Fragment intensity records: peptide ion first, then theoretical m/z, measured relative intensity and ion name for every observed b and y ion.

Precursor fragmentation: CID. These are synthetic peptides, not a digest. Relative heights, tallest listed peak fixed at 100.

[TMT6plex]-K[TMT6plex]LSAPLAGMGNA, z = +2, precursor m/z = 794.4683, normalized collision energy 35
449.181 1 y5
520.218 3 y6
534.863 16 b6++
570.381 23 b7++
587.428 6 b1
598.892 52 b8++
664.412 28 b9++
692.923 21 b10++
700.512 6 b2
730.355 13 y8
749.944 100 b11++
858.581 23 b4
1068.718 12 b6
1139.755 12 b7
1196.777 5 b8
1327.817 2 b9
1384.839 1 b10

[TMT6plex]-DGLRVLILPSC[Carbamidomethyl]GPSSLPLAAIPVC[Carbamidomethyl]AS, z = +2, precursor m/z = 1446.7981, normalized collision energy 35
515.303 3 b3
533.239 26 y5
646.323 6 y6
671.404 1 b4
717.360 2 y7
770.472 1 b5
788.397 1 y8
847.977 3 b14++
883.556 6 b6
891.493 5 b15++
948.035 13 b16++
996.640 26 b7
998.534 18 y10
1053.103 15 b18++
1088.622 29 b19++
1109.724 72 b8
1111.618 3 y11
1124.140 100 b20++
1180.682 98 b21++
1189.650 1 y23++
1198.650 2 y12
1206.777 5 b9
1229.209 8 b22++
1246.192 3 y24++
1274.703 3 y25++
1278.743 17 b23++
1285.682 1 y13
1293.809 8 b10
1358.758 16 b24++
1382.735 20 y14
1394.277 30 b25++
1453.840 1 b11
1510.861 7 b12
1599.787 4 y16
1607.914 1 b13
1686.819 2 y17
1694.946 5 b14
1781.978 8 b15
1783.872 39 y18
1895.062 58 b16
1896.956 19 y19
1992.115 1 b17

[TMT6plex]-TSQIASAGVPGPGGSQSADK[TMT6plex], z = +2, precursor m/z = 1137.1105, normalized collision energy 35
376.276 11 y1
418.250 2 b2
491.303 2 y2
546.308 7 b3
649.372 3 y4
659.393 8 b4
730.430 11 b5
817.462 11 b6
864.462 1 y6
888.499 12 b7
921.484 2 y7
945.520 34 b8
978.505 2 y8
1044.589 94 b9
1075.558 8 y9
1198.663 3 b11
1229.632 100 y11
1328.701 2 y12
1385.722 11 y13
1456.759 4 y14
1543.791 5 y15
1614.828 4 y16
1727.913 1 y17
1897.945 5 b19

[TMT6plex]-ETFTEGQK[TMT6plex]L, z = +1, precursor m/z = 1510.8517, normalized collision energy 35
460.260 2 b2
489.360 8 y2
607.329 6 b3
617.418 5 y3
674.440 35 y4
708.377 9 b4
803.482 11 y5
837.419 28 b5
894.441 8 b6
904.530 19 y6
1022.499 28 b7
1051.599 13 y7
1152.646 48 y8
1379.757 100 b8

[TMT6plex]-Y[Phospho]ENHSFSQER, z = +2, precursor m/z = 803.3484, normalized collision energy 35
304.162 7 y2
377.180 5 y6++
432.220 8 y3
445.709 8 y7++
470.692 1 b5++
473.200 22 b1
519.252 31 y4
544.226 3 b6++
587.742 6 b7++
602.242 28 b2
651.771 2 b8++
666.321 28 y5
716.285 76 b3
753.353 100 y6
853.344 30 b4
890.411 24 y7
940.376 5 b5
1004.454 26 y8
1087.445 7 b6
1133.497 13 y9
1174.477 3 b7
1302.535 3 b8
1431.578 31 b9

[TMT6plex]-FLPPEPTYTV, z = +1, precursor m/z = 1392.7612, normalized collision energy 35
490.323 11 b2
580.298 5 y5
587.375 2 b3
806.393 3 y7
813.471 22 b5
903.446 100 y8
1011.571 3 b7
1016.530 15 y9
1174.635 8 b8
1275.682 9 b9

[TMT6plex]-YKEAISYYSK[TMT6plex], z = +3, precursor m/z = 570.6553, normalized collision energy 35
261.168 2 b2++
313.689 3 y3++
325.689 1 b3++
361.208 7 b4++
376.276 63 y1
393.234 2 b1
395.221 14 y4++
417.750 26 b5++
438.737 21 y5++
461.266 22 b6++
463.308 100 y2
495.279 8 y6++
521.328 14 b2
530.797 3 y7++
542.797 68 b7++
595.319 2 y8++
624.329 92 b8++
626.371 99 y3
650.371 13 b3
659.366 7 y9++
667.845 54 b9++
721.408 10 b4
789.434 14 y4
834.492 19 b5
876.466 26 y5
921.524 8 b6
1084.588 5 b7

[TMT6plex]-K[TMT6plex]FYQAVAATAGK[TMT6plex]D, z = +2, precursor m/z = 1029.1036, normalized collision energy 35
491.303 5 y2
548.324 19 y3
587.428 28 b1
598.366 34 b6++
619.361 15 y4
633.884 5 b7++
669.403 3 b8++
719.927 2 b9++
720.409 21 y5
734.497 15 b2
735.893 3 y12++
755.445 1 b10++
783.956 2 b11++
791.446 20 y6
862.483 34 y7
897.560 23 b3
961.552 20 y8
962.585 100 b12++
1032.589 2 y9
1096.656 29 b5
1160.647 9 y10
1195.724 37 b6
1266.761 28 b7
1323.711 13 y11
1337.798 24 b8
1438.846 11 b9
1470.779 20 y12
1509.883 6 b10
1566.904 6 b11

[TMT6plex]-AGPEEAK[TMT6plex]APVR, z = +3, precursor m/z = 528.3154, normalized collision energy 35
175.119 12 y1
186.124 1 y3++
274.187 2 y2
301.207 8 b1
358.229 8 b2
371.240 6 y3
400.271 10 y5++
435.790 52 y6++
442.277 11 y4
455.282 5 b3
500.311 43 y7++
564.832 2 y8++
571.335 35 b7++
584.324 22 b4
606.853 53 b8++
613.359 15 y9++
641.869 30 y10++
655.379 8 b9++
704.914 68 b10++
713.367 100 b5
784.404 2 b6
799.535 1 y5
870.572 1 y6

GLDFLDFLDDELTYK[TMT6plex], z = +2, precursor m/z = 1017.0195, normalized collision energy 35
376.276 100 y1
433.208 16 b4
539.339 88 y2
546.292 35 b5
556.787 2 y7++
613.329 3 y8++
640.387 97 y3
661.319 19 b6
686.864 3 y9++
744.377 6 y10++
753.471 55 y4
800.919 7 y11++
808.388 34 b7
874.453 9 y12++
882.513 56 y5
921.472 41 b8
931.967 76 y13++
988.509 12 y14++
997.540 38 y6
1036.499 6 b9
1112.567 85 y7
1151.526 11 b10
1225.651 53 y8
1280.568 16 b11
1372.720 31 y9
1393.652 14 b12
1487.747 24 y10
1494.700 14 b13
1600.831 3 y11
1657.763 9 b14
1747.899 2 y12
1862.926 2 y13